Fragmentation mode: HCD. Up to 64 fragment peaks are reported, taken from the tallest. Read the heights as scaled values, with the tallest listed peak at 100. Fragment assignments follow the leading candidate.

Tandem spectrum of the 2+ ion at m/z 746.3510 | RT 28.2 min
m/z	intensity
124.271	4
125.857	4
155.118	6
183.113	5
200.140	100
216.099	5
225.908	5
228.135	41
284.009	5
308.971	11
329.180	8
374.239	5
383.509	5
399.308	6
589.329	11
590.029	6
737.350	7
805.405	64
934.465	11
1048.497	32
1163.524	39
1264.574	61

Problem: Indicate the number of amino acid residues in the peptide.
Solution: A total of 13 residues.

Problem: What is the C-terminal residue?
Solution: Lysine, i.e. K.

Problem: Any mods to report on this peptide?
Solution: The answer is no.

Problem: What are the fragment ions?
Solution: 374.239 [y3+ +NLK]; 589.329 [y5+ +NT]; 805.405 [y7+ +SE]; 934.465 [y8+ +E]; 1048.497 [y9+ +N]; 1163.524 [y10+ +D]; 1264.574 [y11+ +T]; 228.135 [b2+ +NL]; 329.180 [b3+ +T]; 200.140 [a2+]; 737.350 [precursor-H2O++]; 216.099 [internal NT]

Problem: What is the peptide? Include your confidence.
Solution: NLTDNESENTNLK (99%)